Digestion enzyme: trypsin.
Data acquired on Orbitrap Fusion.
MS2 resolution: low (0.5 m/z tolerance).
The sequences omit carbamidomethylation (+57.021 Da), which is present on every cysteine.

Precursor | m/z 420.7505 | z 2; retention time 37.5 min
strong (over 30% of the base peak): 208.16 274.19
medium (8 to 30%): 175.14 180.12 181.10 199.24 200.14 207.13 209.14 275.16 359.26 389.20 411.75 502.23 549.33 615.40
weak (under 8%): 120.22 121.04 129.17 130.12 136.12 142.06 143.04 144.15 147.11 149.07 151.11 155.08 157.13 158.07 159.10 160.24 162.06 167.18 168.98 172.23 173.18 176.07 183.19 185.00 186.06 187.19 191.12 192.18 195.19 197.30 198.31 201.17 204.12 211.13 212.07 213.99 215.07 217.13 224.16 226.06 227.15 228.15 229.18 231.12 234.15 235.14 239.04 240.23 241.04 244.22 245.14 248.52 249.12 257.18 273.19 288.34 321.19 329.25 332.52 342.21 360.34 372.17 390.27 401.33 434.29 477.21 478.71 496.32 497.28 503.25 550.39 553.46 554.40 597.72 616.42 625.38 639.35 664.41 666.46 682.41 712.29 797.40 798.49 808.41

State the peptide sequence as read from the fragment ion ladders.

The precursor appears at m/z 420.7505 with charge 2+; its neutral mass is 839.486 Da.

Here is the y series, read from the C-terminus and starting from water plus a proton (19.018):
y1 175.14: +156.12 = R
y2 274.19: +99.05 = V
y3 389.20: +115.01 = D
y4 502.23: +113.03 = L/I
y5 615.40: +113.17 = L/I
Last y ion to whole peptide (MH+): 225.09 = a gap, perhaps K/Q + P

So far the sequence reads <225.09>LLDVR, with masses in place of the unread parts. L stands for leucine or isoleucine, which have the same mass.

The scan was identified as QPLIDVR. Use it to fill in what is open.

225.09 Da is QP, whose residues add up to 225.111.
Its calculated mass is 839.487 Da, and the precursor gives 839.486.

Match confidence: very strong
Marked peaks:
| m/z | ion |
|---|---|
| 274.19 | y2 |
| 208.16 | b2-18 |
| 175.14 | y1 |
| 615.40 | y5 |
| 389.20 | y3 |
| 549.33 | b5-18 |
| 411.75 | precursor-18^2 |
| 502.23 | y4 |
| 158.07 | y1-17 |
| 434.29 | b4-18 |
| 616.42 | y5 13C |
| 257.18 | y2-17 |
| 321.19 | b3-18 |
| 390.27 | y3 13C |
| 157.13 | y1-18 |
| 372.17 | y3-17 |
| 550.39 | b5-18 13C |
| 503.25 | y4 13C |